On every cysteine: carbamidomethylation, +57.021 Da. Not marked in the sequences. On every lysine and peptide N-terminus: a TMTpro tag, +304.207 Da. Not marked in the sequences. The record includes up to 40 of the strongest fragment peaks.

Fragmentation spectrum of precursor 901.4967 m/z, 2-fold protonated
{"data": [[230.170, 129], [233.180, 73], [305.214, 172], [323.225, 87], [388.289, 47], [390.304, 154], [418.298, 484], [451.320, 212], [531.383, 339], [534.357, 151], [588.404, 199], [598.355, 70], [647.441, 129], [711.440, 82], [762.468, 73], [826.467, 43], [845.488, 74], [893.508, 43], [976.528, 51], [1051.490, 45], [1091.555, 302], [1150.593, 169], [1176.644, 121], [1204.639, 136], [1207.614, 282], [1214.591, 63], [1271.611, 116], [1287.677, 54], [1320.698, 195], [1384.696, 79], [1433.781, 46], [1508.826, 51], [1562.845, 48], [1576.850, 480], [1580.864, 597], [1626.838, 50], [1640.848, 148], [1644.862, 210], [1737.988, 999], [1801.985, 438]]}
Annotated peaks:
451.320,y1 +K
598.355,y2 +M[+15.9949]
711.440,y3 +I
826.467,y4 +D
1214.591,y7 +PCM
1271.611,y8 +G
1384.696,y9 +L
418.298,b1 +L
531.383,b2 +L
588.404,b3 +G
845.488,b5 +PC
976.528,b6 +M
1091.555,b7 +D
1204.639,b8 +I
534.357,y2-CH4SO
647.441,y3-CH4SO
762.468,y4-CH4SO
893.508,y5-CH4SO
1150.593,y7-CH4SO
1207.614,y8-CH4SO
1320.698,y9-CH4SO
1287.677,b9-CH4SO
390.304,a1
1176.644,a8
1801.985,p
305.214,cleaved tag
Candidate: LLGPCMDIM[+15.9949]K [99%]
Modified residues: oxidation on M9
Calculated monoisotopic mass: 1800.9797 Da
Intensity explained: 58%
Bond coverage: 8 of 9
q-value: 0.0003
Source protein: cAMP-dependent protein kinase type II-alpha regulatory subunit (Prkar2a, P12368)
Residues: 367-376
Measured neutral mass: 1800.979 Da
Residues whose order the peaks leave open: P4-C5

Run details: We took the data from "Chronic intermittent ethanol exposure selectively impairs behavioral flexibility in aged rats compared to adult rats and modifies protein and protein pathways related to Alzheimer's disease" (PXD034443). Sample: Rattus norvegicus. Sample conditions: material: hippocampus; time: aged (70 weeks old at start); tmt mix: ethanol gavage and water gavage rats; fraction: 15. The proteins underwent trypsin digestion. Acquisition instrument: Q Exactive HF.